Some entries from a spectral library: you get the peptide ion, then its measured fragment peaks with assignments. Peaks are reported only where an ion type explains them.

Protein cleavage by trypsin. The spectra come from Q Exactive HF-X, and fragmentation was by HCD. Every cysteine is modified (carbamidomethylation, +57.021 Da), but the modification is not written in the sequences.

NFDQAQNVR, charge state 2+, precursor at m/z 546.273
101.073(0.04) immonium Q
120.083(0.47) immonium F
175.121(0.15) y1+
234.127(1.00) a2+
244.096(0.04) DQ internal
245.095(0.11) b2-NH3+
262.121(0.25) b2+
274.191(0.06) y2+
359.140(0.02) b3-H2O+
360.124(0.05) b3-NH3+
371.208(0.02) y3-NH3+
377.151(0.09) b3+
388.236(0.16) y3+
391.165(0.03) FDQ internal
499.272(0.04) y4-NH3+
505.211(0.02) b4+
516.296(0.28) y4+
570.310(0.02) y5-NH3+
587.334(0.42) y5+
698.368(0.12) y6-NH3+
715.395(0.42) y6+
812.413(0.03) y7-H2O+
813.395(0.08) y7-NH3+
830.422(0.91) y7+
977.489(0.03) y8+
Estimated probability: 99%

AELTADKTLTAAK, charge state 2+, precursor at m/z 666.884
129.104(1.00) y1-H2O+
130.088(0.19) y1-NH3+
147.115(0.46) y1+
173.094(0.23) a2+
201.090(0.49) b2+
201.126(0.09) y2-NH3+
218.153(0.16) y2+
271.180(0.12) y3-H2O+
314.176(0.15) b3+
390.239(0.09) y4+
510.295(0.21) y10++
566.841(0.37) y11++
604.371(0.09) y6+
657.873(0.18) p-H2O++
732.471(0.10) y7+
847.499(0.16) y8+
918.542(0.24) y9+
1019.589(0.25) y10+
1132.668(0.14) y11+
Estimated probability: 99%

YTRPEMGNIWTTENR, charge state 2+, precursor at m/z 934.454
112.089(0.12) immonium R-NH3
136.077(0.26) immonium Y
175.122(0.46) y1+
265.121(0.10) b2+
272.139(0.16) y2-NH3+
289.166(0.95) y2+
421.226(0.76) b3+
502.228(0.10) y4-NH3+
519.261(0.10) y4+
647.321(0.25) b5+
724.345(0.14) y12++
793.882(0.14) y13-NH3++
802.386(0.14) y13++
806.387(0.15) y6+
925.452(0.55) p-H2O++
925.944(1.00) p-NH3++
1062.503(0.15) b9+
1090.547(0.13) y9+
1221.591(0.20) y10+
1248.591(0.12) b10+
1447.683(0.61) y12+
1579.754(0.32) b13+
1603.767(0.12) y13+
1693.800(0.10) b14+
Estimated probability: 99%

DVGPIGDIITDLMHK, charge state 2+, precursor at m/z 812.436
127.088(0.16) GP-CO internal
147.115(0.11) y1+
155.083(0.43) GP internal
183.152(0.33) PI-CO internal
187.110(0.35) a2+
211.147(0.20) PI internal
215.105(0.17) b2+
266.166(0.08) y2-H2O+
268.169(0.22) GPI internal
272.127(0.09) b3+
284.175(0.28) y2+
369.181(0.12) b4+
383.197(0.23) PIGD internal
415.215(0.15) y3+
454.275(0.15) a5+
482.268(0.13) b5+
528.303(0.21) y4+
571.807(0.08) y10++
643.327(0.10) y5+
654.318(0.07) b7+
676.875(0.66) y12++
696.377(0.11) y13-H2O++
705.385(0.82) y13++
744.380(0.42) y6+
767.408(0.08) b8+
857.464(0.50) y7+
970.547(0.25) y8+
1085.574(0.25) y9+
1142.603(1.00) y10+
1255.692(0.15) y11+
1352.738(0.10) y12+
1409.756(0.15) y13+
Estimated probability: 99%